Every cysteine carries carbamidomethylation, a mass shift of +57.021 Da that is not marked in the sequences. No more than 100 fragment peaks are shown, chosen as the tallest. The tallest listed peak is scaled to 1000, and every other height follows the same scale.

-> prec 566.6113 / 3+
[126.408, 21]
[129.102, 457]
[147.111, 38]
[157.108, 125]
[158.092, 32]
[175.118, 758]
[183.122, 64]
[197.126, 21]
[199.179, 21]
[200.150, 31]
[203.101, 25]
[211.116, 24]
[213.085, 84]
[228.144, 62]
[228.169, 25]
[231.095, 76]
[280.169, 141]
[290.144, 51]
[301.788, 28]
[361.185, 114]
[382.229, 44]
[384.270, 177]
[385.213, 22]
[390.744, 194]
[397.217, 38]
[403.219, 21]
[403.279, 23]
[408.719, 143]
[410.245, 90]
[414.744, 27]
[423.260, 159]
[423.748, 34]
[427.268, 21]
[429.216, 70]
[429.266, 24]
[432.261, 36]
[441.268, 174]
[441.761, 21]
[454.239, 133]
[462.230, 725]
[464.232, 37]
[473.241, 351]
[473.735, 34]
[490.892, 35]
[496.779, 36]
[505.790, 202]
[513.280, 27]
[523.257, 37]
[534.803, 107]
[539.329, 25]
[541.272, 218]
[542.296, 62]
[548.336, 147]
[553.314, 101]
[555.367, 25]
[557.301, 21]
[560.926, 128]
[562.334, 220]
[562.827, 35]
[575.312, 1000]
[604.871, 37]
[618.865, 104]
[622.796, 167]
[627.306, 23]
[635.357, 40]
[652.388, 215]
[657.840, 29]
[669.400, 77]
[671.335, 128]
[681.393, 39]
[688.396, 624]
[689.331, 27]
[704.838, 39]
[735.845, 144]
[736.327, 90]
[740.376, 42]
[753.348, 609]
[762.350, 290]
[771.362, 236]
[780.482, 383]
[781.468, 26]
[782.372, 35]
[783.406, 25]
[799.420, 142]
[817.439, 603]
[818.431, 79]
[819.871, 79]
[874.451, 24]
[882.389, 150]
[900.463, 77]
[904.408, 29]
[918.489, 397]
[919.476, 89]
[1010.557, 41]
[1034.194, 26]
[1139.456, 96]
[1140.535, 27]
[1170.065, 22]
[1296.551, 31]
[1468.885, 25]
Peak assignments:
y1	175.118
y2	290.144
y4++	280.169
y6++	408.719
y7++	473.241
y10++	622.796
y12++	735.845
y13++	771.362
b2	228.144
b4	454.239
b5	541.272
b7	753.348
b8	882.389
b12++	704.838
b13++	762.350
y1-H2O	157.108
y1-NH3	158.092
y3-NH3	429.216
y4-NH3	542.296
y5-NH3	671.335
y7-H2O++	464.232
y9-NH3	1140.535
b2-NH3	211.116
b5-H2O	523.257
b7-NH3	736.327
a2	200.150
p-NH3+++	560.926
Best candidate: RAPESPDEQEIRDR
Estimated confidence: 99%
Chemical formula: C68H112N24O27 | Calculated monoisotopic mass: 1696.8129 Da | Explained intensity: 34% | Source protein: Uncharacterized protein (SMACR_04957, A0A8S9A2X2) | Residues: 322-335 | Taxon: Sordaria macrospora
Likely co-fragmented peptide: VKRPGNKTEILTADR, 3+, precursor 566.66. Ions: b2 228.169, b3 384.270, y4 462.230, y5 575.312, b6 652.388, y6 688.396, b7 780.482, y7 817.439, y8 918.489

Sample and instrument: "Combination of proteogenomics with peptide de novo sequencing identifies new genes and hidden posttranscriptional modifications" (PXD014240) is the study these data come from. The sample under study is from Sordaria macrospora. Protein digestion was performed with trypsin.